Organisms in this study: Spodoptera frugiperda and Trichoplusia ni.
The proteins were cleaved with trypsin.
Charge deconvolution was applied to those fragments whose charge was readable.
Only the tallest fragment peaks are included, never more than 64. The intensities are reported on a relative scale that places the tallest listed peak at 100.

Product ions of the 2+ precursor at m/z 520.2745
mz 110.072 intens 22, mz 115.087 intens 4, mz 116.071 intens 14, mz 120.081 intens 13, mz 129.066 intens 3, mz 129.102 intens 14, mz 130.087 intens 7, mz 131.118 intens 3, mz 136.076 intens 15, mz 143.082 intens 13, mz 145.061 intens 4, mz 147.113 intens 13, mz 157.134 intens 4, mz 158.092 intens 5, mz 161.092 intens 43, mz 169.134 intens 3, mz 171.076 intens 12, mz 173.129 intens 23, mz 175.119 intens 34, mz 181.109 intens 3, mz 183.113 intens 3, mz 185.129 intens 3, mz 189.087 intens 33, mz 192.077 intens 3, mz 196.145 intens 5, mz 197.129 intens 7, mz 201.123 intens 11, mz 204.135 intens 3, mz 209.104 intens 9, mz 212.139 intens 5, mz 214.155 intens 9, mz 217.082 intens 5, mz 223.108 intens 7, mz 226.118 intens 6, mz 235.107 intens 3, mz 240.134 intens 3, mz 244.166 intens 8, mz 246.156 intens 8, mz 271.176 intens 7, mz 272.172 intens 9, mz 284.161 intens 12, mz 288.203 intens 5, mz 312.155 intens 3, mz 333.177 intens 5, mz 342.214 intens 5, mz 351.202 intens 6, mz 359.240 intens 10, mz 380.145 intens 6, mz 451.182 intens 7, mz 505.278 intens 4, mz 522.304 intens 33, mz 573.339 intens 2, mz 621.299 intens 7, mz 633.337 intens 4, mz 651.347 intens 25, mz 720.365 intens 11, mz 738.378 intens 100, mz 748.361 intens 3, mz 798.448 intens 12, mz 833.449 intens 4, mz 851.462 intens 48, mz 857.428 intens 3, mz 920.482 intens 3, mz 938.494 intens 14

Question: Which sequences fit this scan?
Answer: TSLSEYAIR
Probability correct: 0.99
Other candidates: none close

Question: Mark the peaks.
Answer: 136.076 (Imm-Y); 157.134 (int AI-CO); 158.092 (y1-NH3); 161.092 (a2); 171.076 (b2-H2O); 173.129 (int SL-CO); 175.119 (y1); 183.113 (int SL-H2O); 185.129 (int AI); 189.087 (b2); 201.123 (int SL); 217.082 (int SE); 235.107 (int YA); 271.176 (y2-NH3); 284.161 (b3-H2O); 288.203 (y2); 342.214 (y3-NH3); 359.240 (y3); 380.145 (int SEY); 451.182 (int SEYA); 505.278 (y4-NH3); 522.304 (y4); 633.337 (y5-H2O); 651.347 (y5); 720.365 (y6-H2O); 738.378 (y6); 833.449 (y7-H2O); 851.462 (y7); 920.482 (y8-H2O); 938.494 (y8)

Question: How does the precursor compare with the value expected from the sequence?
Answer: The mass error is -0.1 ppm, as the calculated m/z is 520.2746.

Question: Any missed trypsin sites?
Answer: No missed sites.

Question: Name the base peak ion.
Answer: At m/z 738.378 the ion is y6, which denotes the last 6 residues (SEYAIR), charge 1+.